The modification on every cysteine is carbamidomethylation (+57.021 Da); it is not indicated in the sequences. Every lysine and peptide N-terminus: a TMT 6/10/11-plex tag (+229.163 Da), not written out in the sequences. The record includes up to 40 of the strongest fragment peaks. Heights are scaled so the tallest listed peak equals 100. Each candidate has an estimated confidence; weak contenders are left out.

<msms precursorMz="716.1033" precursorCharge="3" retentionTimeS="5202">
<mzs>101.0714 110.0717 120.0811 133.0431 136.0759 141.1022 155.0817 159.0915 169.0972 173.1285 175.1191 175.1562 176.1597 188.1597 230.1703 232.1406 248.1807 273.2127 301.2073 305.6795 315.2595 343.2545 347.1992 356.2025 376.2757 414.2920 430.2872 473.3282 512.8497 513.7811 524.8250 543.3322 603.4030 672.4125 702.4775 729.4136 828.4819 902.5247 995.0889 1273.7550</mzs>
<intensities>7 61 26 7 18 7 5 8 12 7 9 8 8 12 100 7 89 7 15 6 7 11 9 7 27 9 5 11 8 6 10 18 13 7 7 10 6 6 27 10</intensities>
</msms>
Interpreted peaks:
376.28,y1
902.52,y11^2
343.25,b1
430.29,b2
672.41,b4
315.26,a1
101.07,immonium Q
230.17,tag ion
Ranking:
#1 LSLEIEKLEQEK, probable
Modifications: only the fixed ones; Chemical formula: C88[13C]12H171N18[15N]3O29; Calculated monoisotopic mass: 2145.2865 Da; Error: +0.7 ppm; Matched intensity: 27%; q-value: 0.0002; Order not fixed by the main ion series: L3-E4, I5-E11

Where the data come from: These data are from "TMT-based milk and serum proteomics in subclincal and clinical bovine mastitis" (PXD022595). Sample species: Bos taurus. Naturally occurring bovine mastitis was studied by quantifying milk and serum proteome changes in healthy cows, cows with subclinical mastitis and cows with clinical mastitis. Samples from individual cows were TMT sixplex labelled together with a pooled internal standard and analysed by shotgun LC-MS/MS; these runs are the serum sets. Protease for the digest: trypsin. For these measurements the instrument was Q Exactive.